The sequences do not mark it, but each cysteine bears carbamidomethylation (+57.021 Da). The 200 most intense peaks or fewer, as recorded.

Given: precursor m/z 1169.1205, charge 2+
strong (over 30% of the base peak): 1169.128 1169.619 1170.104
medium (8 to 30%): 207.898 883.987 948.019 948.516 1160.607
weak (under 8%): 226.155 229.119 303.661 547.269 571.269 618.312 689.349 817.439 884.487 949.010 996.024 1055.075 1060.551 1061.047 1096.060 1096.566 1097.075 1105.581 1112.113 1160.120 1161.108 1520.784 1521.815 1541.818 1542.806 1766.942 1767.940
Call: DLVDGAPKPVKEGVDKAAAEEAK (confidence 99%)
Modified residues: none
Elemental formula: C101H169N27O36
Monoisotopic mass: 2336.2224 Da
Intensity explained: 34%
Cleavages seen: 11 of 22
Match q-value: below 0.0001
Peak annotations: 547.269 [y5] | 618.312 [y6] | 689.349 [y7] | 817.439 [y8] | 1541.818 [y15] | 1766.942 [y17] | 883.987 [y17^2] | 948.019 [y19^2] | 1055.075 [y21^2] | 229.119 [b2] | 571.269 [b6] | 1520.784 [b15] | 996.024 [b20^2] | 1060.551 [b21^2] | 1096.060 [b22^2] | 1160.120 [prec-H2O^2] | 1160.607 [prec-NH3^2] | 226.155 [int. PK] | 884.487 [y17^2 isotope] | 948.516 [y19^2 isotope] | 949.010 [y19^2 2nd isotope] | 1061.047 [b21^2 isotope] | 1096.566 [b22^2 isotope] | 1097.075 [b22^2 2nd isotope] | 1161.108 [prec-NH3^2 isotope] | 1767.940 [y17 isotope]

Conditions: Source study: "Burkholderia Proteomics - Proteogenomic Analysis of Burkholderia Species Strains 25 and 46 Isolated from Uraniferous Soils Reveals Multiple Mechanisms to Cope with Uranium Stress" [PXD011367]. Sampled organism(s): Burkholderia sp. H5.7(2011). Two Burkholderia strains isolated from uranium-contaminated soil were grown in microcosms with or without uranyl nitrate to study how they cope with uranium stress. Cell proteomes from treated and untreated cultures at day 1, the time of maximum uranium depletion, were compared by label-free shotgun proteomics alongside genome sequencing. The sample: strain: SRS-46; genome: SAMN08567954; material: cells; treatment: uranyl nitrate; dose: 1000 µM uranium; time: 1 day; medium: 4 M medium with 0.04% yeast extract. The digesting enzyme was trypsin. Spectrometer: Q Exactive.